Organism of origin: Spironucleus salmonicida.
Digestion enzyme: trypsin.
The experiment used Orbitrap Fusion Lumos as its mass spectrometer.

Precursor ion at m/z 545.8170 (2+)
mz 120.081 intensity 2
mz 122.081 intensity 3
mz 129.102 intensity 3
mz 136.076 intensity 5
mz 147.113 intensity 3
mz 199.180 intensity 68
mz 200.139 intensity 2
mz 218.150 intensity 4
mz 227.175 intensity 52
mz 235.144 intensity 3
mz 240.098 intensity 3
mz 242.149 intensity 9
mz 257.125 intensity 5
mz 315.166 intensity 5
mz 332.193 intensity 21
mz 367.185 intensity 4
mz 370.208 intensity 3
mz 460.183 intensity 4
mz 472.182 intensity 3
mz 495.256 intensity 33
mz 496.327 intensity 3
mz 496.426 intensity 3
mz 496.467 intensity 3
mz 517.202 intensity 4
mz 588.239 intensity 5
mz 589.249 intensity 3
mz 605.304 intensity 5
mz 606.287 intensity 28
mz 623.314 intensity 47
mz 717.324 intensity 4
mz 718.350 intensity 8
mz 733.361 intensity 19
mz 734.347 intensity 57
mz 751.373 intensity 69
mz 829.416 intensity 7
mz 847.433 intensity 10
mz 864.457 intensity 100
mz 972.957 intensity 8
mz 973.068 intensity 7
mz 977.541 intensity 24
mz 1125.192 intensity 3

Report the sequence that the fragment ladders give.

The precursor, m/z 545.8170 with charge state 2+, has neutral mass 1089.619 Da.

In the y series, reading runs from the C-terminus and begins at water plus a proton (19.018):
y1 147.113: +128.095 = K
y2 218.150: +71.037 = A
y3 332.193: +114.043 = N
y4 495.256: +163.063 = Y
y5 623.314: +128.058 = Q
y6 751.373: +128.059 = Q
y7 864.457: +113.084 = L/I
y8 977.541: +113.084 = L/I
The whole peptide (MH+) lies 113.09 above the last y ion, matching L/I

LLIQQYNAK, calculated mass 1089.618 Da, is the peptide that was matched. These steps cannot tell L from I.

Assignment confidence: firm
Annotated peaks:
- 129.102: y1-H2O
- 136.076: imm. Y
- 147.113: y1
- 199.180: a2
- 200.139: y2-H2O
- 218.150: y2
- 227.175: b2
- 242.149: internal IQ
- 257.125: internal QQ
- 315.166: y3-NH3
- 332.193: y3
- 370.208: internal IQQ
- 495.256: y4
- 606.287: y5-NH3
- 623.314: y5
- 734.347: y6-NH3
- 751.373: y6
- 847.433: y7-NH3
- 864.457: y7
- 977.541: y8